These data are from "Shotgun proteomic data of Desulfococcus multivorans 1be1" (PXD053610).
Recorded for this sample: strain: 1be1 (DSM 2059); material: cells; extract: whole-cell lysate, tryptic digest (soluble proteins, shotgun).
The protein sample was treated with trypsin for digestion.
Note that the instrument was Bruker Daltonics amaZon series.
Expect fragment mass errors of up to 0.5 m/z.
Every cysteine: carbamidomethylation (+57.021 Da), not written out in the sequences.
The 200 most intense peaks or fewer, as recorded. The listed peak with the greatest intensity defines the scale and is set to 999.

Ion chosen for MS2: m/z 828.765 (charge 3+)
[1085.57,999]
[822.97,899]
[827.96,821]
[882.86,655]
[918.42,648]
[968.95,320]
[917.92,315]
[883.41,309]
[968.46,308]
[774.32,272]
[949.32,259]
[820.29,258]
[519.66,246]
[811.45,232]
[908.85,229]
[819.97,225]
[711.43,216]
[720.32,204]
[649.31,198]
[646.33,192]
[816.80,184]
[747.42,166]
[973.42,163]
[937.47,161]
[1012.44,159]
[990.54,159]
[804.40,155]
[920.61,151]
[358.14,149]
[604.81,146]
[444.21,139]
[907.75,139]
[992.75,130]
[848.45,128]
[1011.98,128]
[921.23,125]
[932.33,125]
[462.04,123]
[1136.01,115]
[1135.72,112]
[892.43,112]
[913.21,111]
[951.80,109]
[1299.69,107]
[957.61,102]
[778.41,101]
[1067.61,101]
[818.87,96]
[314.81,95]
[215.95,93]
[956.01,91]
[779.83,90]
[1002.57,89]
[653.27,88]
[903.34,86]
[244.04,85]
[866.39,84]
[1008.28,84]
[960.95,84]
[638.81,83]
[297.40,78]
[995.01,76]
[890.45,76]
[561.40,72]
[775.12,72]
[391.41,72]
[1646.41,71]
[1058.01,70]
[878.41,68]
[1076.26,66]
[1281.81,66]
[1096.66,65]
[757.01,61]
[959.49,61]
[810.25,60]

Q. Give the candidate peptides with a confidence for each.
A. SQVFSTATDNQPAVSIHVLQGER
Estimated confidence: very high, 99%
Also possible: none found

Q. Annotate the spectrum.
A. 215.95 is b2+ | 444.21 is b4-H2O+ | 462.04 is b4+ | 604.81 is y11++ | 638.81 is b12++ | 646.33 is y18+++ | 653.27 is y12++ | 757.01 is y21+++ | 774.32 is y14++ | 804.40 is b8-H2O+ | 822.97 is parent-H2O+++ | 882.86 is y16++ | 883.41 is b17-H2O++ | 892.43 is b17++ | 918.42 is y17++ | 937.47 is b9+ | 959.49 is y18-H2O++ | 968.95 is y18++ | 1012.44 is y19++ | 1085.57 is y20++

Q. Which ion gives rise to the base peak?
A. Peak m/z 1085.57 -> y20++: the last 20 residues (FSTATDNQPAVSIHVLQGER), charge 2+.

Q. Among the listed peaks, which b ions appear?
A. b2, b4, b9, b12 and b17.

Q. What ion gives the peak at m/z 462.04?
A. Peak at m/z 462.04, assigned b4+: the first 4 residues (SQVF), charge 1+.

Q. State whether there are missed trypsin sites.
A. The peptide contains none.